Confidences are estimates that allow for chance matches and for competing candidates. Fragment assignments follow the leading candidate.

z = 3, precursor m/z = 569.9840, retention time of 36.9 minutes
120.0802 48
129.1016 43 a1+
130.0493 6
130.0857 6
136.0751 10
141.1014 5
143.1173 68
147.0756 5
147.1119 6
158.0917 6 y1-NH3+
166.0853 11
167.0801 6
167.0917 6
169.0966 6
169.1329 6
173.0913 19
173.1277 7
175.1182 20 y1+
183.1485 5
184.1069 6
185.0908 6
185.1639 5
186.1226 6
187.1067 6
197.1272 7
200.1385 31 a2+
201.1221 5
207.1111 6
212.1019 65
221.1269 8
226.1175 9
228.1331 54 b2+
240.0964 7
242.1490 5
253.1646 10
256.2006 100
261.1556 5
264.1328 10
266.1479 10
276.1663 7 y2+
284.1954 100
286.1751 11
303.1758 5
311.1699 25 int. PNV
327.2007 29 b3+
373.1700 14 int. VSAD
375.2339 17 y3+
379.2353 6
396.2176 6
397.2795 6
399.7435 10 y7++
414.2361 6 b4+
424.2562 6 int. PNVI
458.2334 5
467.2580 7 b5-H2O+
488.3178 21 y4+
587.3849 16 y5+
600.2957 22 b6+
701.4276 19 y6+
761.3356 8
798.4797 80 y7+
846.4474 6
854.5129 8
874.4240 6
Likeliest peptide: [+57.0215]-VAVSADPNVPNVIVTR
Conf.: 70%
Measured neutral mass: 1706.930 Da

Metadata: Conditions of this sample: genotype: wild type. Enzyme used for proteolysis: trypsin. Fragmentation by HCD.